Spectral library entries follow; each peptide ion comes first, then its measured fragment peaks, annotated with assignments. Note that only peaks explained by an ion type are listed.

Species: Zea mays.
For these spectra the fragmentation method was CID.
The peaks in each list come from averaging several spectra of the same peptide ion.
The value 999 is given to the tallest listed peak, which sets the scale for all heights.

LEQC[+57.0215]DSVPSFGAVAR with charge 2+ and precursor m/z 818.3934
215.136 (25) <a(2)>
345.221 (32) <y(3)>
371.190 (71) <b(3)>
404.117 (41) <int(QC[+57.0215]D)>
473.277 (64) <y(5)>
531.216 (47) <b(4)>
533.166 (33) <int(EQC[+57.0215]D)>
620.344 (28) <y(6)>
646.240 (108) <b(5)>
688.312 (41) <y(13)-H2O++>
688.822 (47) <y(13)-H2O++ isotope>
697.322 (139) <y(13)++>
707.371 (44) <y(7)>
715.259 (42) <b(6)-H2O>
733.271 (65) <b(6)>
804.344 (53) <a(7)>
804.425 (999) <y(8)>
809.380 (52) <precursor-H2O++>
809.877 (78) <precursor-NH3++>
814.329 (170) <b(7)-H2O>
832.337 (175) <b(7)>
903.494 (110) <y(9)>
990.518 (79) <y(10)>
991.537 (46) <y(10) isotope>
1105.552 (69) <y(11)>
1265.582 (78) <y(12)>
1393.640 (37) <y(13)>
Confidence: very high, 99%

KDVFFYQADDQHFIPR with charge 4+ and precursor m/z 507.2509
272.170 (198) <y(2)>
448.227 (108) <y(7)-NH3++>
456.730 (169) <y(7)++>
462.263 (174) <a(4)>
490.255 (448) <b(4)>
514.252 (301) <y(8)++>
532.315 (499) <y(4)>
549.761 (379) <y(9)++>
604.784 (107) <y(10)-H2O++>
605.281 (999) <y(10)-NH3++>
609.323 (134) <a(5)>
613.787 (215) <y(10)++>
637.324 (751) <b(5)>
669.370 (312) <y(5)>
695.326 (135) <y(11)++>
800.390 (220) <b(6)>
Confidence: very high, 99%